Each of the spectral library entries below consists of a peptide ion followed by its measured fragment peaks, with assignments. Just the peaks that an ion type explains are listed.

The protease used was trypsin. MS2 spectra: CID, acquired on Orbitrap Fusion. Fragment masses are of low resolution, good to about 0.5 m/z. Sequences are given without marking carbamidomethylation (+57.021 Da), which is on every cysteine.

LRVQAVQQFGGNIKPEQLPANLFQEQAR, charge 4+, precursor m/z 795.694
503.4 | 23 <y4 or y8²⁺>
536.1 | 12 <b9²⁺>
587.6 | 67 <y10²⁺>
631.4 | 30 <y5>
667.4 | 14 <b6>
706.4 | 16 <b13²⁺>
761.4 | 9 <y6-NH3 or b14-H2O²⁺>
778.5 | 95 <y6>
779.4 | 34 <y6 iso1>
891.4 | 12 <y7>
923.7 | 8 <b8>
947.8 | 45 <b17²⁺>
1004.3 | 100 <b18²⁺>
1055.8 | 13 <y19²⁺>
1088.4 | 9 <b20²⁺>
1173.6 | 16 <y10>
1174.6 | 11 <y10 iso1>
1201.9 | 10 <b22²⁺>
Conf.: 0.99

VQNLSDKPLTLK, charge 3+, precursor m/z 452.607
211.2 | 5 <b2-NH3>
228.2 | 12 <b2>
286.3 | 2 <y5²⁺>
342.1 | 3 <b3>
350.3 | 2 <y6²⁺>
419.7 | 2 <y11³⁺>
508.0 | 5 <y9²⁺>
556.1 | 8 <y10-H2O²⁺>
565.1 | 100 <y10²⁺>
571.4 | 7 <y5>
572.5 | 3 <y5 iso1>
629.1 | 53 <y11²⁺>
657.4 | 2 <b6>
Conf.: 0.99

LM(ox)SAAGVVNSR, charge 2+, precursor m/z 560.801
243.2 | 8 <b2-H2O>
261.2 | 8 <b2>
401.1 | 10 <b4-H2O>
475.2 | 20 <y4>
529.4 | 44 <b6-H2O>
551.7 | 100 <parent-H2O²⁺>
631.4 | 20 <y6>
646.4 | 15 <b7>
702.4 | 20 <y7>
703.4 | 9 <y7 iso1>
773.4 | 6 <y8>
843.5 | 6 <y9-NH3>
860.5 | 51 <y9>
861.5 | 21 <y9 iso1>
Conf.: 0.99